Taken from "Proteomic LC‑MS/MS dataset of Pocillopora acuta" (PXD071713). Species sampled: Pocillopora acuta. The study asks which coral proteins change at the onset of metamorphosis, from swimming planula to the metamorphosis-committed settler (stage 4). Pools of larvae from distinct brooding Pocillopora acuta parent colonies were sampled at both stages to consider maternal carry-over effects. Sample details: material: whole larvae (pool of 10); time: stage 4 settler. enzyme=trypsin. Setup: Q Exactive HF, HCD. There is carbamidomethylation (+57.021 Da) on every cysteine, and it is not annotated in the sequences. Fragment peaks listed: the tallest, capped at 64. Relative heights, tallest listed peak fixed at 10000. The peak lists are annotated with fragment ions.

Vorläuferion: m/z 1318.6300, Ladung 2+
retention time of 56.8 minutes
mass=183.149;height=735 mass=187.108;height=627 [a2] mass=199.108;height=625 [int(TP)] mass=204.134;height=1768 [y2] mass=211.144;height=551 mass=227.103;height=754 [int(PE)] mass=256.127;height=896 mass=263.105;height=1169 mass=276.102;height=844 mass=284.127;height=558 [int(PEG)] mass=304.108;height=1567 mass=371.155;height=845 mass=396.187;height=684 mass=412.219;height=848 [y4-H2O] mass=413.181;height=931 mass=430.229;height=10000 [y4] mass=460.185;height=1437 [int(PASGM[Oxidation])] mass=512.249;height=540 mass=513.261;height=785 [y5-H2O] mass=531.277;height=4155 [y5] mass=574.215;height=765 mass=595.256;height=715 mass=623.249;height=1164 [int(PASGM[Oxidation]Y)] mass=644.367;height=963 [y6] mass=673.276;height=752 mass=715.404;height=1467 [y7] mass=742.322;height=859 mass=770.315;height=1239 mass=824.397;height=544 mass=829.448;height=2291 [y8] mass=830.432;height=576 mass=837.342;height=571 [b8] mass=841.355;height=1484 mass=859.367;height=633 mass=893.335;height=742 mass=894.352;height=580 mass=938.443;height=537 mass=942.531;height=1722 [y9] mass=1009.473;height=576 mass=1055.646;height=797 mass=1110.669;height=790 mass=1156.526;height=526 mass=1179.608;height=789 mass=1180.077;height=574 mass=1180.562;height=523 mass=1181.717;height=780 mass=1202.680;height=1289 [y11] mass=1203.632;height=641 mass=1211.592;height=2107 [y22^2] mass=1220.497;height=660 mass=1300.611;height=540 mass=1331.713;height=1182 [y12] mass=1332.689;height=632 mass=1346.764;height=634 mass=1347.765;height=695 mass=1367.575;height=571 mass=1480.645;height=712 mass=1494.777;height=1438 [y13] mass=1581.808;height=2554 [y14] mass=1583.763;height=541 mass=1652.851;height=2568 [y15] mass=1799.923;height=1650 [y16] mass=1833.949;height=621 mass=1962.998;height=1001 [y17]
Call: DVPASGM[Oxidation]YFASYEFLLNALTPEGK
Match probability: 99%
Elemental formula: C121H178N26O38S
Monoisotopic mass: 2635.2516 Da
Matched intensity: 59%
Cleavages seen: 15 of 23
Source protein: Mitochondrial carnitine/acylcarnitine carrier protein (pdam_00005061, A0A3M6T6L6)
Position in protein: 191-214